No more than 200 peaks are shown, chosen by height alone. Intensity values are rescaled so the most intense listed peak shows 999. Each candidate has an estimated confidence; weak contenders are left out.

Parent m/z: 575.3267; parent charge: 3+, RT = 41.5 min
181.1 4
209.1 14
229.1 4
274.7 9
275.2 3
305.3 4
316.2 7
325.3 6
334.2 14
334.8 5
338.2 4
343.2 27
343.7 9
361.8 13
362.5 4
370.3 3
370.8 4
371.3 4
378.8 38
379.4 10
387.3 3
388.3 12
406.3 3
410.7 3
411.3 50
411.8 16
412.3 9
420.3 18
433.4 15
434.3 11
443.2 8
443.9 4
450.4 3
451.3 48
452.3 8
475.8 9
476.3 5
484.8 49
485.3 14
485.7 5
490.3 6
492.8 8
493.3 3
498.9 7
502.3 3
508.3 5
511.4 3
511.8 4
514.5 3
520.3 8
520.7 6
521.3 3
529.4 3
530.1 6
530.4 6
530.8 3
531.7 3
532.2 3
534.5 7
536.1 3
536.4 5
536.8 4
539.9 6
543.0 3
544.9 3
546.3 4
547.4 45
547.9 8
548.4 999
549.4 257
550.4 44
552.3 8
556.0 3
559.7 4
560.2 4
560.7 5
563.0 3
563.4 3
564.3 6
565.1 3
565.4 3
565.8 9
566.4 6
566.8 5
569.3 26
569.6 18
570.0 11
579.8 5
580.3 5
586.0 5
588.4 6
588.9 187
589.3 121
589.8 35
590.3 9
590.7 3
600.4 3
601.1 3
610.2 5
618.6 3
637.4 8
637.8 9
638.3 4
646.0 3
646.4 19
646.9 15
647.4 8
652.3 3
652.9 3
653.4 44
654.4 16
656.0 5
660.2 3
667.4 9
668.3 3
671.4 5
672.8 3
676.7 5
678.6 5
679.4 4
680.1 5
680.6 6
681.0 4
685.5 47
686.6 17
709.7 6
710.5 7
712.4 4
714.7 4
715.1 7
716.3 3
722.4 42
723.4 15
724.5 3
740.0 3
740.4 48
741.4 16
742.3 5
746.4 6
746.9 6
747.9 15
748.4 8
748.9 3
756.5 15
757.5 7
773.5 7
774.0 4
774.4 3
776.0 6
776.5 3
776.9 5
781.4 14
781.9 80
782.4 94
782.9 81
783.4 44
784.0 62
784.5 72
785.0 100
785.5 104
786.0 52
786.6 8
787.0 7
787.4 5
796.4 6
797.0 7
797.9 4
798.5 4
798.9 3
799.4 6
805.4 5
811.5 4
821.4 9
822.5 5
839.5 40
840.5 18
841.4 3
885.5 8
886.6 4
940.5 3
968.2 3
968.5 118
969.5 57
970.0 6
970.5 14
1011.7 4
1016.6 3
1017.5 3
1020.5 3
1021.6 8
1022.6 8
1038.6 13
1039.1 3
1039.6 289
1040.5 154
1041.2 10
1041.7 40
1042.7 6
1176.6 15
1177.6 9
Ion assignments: 548.4 y2 | 1039.6 b7 | 549.4 y2 isotope | 588.9 b8 2+ | 1040.5 b7 isotope | 968.5 b6 | 969.5 b6 isotope | 411.3 b5-H2O 2+ | 484.8 b6 2+ | 451.3 y1 | 740.4 b4 | 685.5 y3 | 653.4 b3 | 722.4 b4-H2O | 839.5 b5 | 378.8 y4 2+ | 343.2 y3 2+ | 840.5 b5 isotope | 686.6 y3 isotope | 741.4 b4 isotope | 654.4 b3 isotope | 723.4 b4-H2O isotope | 452.3 y1 isotope
Best hit: [TMTpro]-QGYSVEAHPK[TMTpro]
Estimated confidence: confident
PTMs: a TMTpro tag on the N-terminus and a TMTpro tag on K10; Molecular formula: C65[13C]14H124N16[15N]4O22; Mass error: +1.9 ppm; Bond coverage: 7 of 9; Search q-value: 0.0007; Order taken from the database: Q1-Y3

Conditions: The biological source of the sample is Macaca mulatta. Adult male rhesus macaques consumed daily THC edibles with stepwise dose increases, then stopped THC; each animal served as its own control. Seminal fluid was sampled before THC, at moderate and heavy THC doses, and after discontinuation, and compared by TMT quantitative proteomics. Sample details: run type: fraction series; material: seminal fluid; mixed conditions: pre-THC, moderate THC, heavy THC and post-discontinuation samples plus pooled reference. Enzymatic digestion was performed using trypsin. For these measurements the instrument was Orbitrap Fusion. Fragments were measured at unit resolution, so match them within 0.5 m/z.